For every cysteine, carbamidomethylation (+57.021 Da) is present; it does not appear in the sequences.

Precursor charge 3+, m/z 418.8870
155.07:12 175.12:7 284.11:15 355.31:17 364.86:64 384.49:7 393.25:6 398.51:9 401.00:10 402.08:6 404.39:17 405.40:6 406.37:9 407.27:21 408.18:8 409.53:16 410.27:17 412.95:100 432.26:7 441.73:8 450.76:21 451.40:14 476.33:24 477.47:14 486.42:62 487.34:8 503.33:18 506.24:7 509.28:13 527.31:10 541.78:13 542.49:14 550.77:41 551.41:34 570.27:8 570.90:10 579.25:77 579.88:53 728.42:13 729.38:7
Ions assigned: p-18(3+) (412.95) | y11(2+) (579.25) | y6(2+) (364.86) | y9(2+) (486.42) | y10(2+) (550.77) | b10(2+) (476.33) | y8(2+) (450.76) | y4 (503.33) | b4 (355.31) | b3 (284.11) | y6 (728.42) | y10-18(2+) (541.78) | b6-18 (509.28) | b2 (155.07) | b6 (527.31) | y7-18(2+) (406.37) | y8-18(2+) (441.73) | y11-18(2+) (570.27) | y6 isotope (729.38) | y3 (432.26) | y1 (175.12)
Potential peptides: {"PGEAATPQAKER": "99%"}
Mods: none
Chemical formula: C52H87N17O19
Monoisotopic mass: 1253.6364 Da
Precursor mass error: +2.2 ppm
Bond coverage: 9 of 11
Precursor neutral mass: 1253.639 Da
Specificity: one end was not made by the enzyme

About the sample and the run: Recorded for this sample: run type: standard; material: synthetic tryptic peptide pool. Instrument and fragmentation method: Orbitrap Fusion ETD, CID. The fragment scans are low resolution (about ±0.5 m/z). The sample consists of synthetic peptides.